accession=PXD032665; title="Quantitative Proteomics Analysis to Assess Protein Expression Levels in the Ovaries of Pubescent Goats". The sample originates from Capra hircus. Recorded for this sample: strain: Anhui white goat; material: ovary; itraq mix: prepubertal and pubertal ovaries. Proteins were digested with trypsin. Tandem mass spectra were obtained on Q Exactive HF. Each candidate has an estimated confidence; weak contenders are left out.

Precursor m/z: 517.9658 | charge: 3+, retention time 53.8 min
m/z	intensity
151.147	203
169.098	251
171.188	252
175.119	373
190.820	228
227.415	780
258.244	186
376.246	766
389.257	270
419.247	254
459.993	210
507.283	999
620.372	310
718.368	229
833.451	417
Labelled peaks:
  175.119 y1 +R
  389.257 y3 +TL
  833.451 y7
  376.246 b1 +[+304.2054]-A
  507.283 b2 +M
  620.372 b3 +I
  169.098 PA internal
Best match: [+304.2054]-AMIVPAFETLR
How sure: very high, 99%
Mods: an iTRAQ 8-plex tag on the N-terminus | Elemental formula: C64[13C]7H118N17[15N]O18S | Calculated monoisotopic mass: 1550.8797 Da | Explained intensity: 59% | Residues the ladder does not order: P5-E8, T9-L10